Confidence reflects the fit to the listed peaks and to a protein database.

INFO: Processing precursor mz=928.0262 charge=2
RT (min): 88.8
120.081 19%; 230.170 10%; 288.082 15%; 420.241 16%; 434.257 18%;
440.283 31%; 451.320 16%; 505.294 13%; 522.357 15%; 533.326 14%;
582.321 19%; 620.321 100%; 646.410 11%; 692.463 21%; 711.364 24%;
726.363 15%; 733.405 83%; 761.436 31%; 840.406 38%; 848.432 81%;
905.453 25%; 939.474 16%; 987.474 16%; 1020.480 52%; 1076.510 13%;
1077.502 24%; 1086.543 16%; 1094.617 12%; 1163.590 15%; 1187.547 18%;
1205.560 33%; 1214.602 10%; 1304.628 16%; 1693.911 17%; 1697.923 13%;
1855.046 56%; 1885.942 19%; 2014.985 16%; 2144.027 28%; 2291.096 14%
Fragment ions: 451.320 [y1 +K[TMTpro]] | 522.357 [y2 +A] | 692.463 [y4 +GI] | 1094.617 [y7 +WTD] | 420.241 [b1 +[TMTpro]-D] | 533.326 [b2 +L] | 646.410 [b3 +I] | 761.436 [b4 +D] | 1163.590 [b7 +WTD] | 1855.046 [precursor]
Hits:
  [TMTpro]-DLIDWTDGIAK[TMTpro] [highly likely]
Modified residues: a TMTpro tag on the N-terminus and a TMTpro tag on K11
Formula: C72[13C]14H137N15[15N]4O25
Calculated monoisotopic mass: 1854.0384 Da
Precursor error: -0.3 ppm
Cleavages seen: 7 of 10
Source protein: RAB guanine nucleotide exchange factor 1 (Rabgef1, A0A8I6ABA8)
Residues: 461-471
Organism: Rattus norvegicus
Observed mass: 1854.038 Da

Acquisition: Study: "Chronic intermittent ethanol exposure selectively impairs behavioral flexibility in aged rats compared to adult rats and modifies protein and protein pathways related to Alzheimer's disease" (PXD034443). The analysed material came from Rattus norvegicus. The sample: material: hippocampus; time: aged (70 weeks old at start); tmt mix: ethanol gavage and water gavage rats; fraction: 2. Peptides were generated by digestion with trypsin. These spectra were measured on Q Exactive HF.